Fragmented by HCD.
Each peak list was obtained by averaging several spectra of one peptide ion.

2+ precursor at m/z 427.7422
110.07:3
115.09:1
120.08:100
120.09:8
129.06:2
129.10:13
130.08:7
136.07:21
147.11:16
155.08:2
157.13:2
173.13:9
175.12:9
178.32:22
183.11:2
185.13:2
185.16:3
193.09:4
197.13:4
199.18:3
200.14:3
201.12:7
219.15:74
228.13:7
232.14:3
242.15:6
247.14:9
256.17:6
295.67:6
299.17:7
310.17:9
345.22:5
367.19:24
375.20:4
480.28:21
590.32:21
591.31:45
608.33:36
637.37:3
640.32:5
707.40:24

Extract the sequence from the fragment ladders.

The precursor ion at m/z 427.7422 carries charge 2+, so its neutral mass is 853.470 Da.

y series read C-terminus first; origin at water plus a proton (19.018):
y1 147.11: +128.09 = K
y2 310.17: +163.06 = Y
y3 367.19: +57.02 = G
y4 480.28: +113.09 = L/I
y5 608.33: +128.05 = Q
y6 707.40: +99.07 = V
Last y ion to whole peptide (MH+): 147.08 = F

b ladder as read from the N-terminus, with a proton (1.007) as the base:
b2 247.14: +246.13 = tentatively F + V, order unknown
b3 375.20: +128.06 = Q

With a calculated mass of 853.470 Da, FVQLGYK is the matched peptide. Caveat: nothing in these steps tells L from I.

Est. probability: 0.99
Fragment matches:
120.08 immonium F
219.15 a2
591.31 y5-NH3
608.33 y5
367.19 y3
707.40 y6
136.07 immonium Y
480.28 y4
147.11 y1
129.10 y1-H2O
310.17 y2
247.14 b2
130.08 y1-NH3
299.17 QLG internal
228.13 VQ internal
242.15 QL internal
375.20 b3
200.14 VQ-CO internal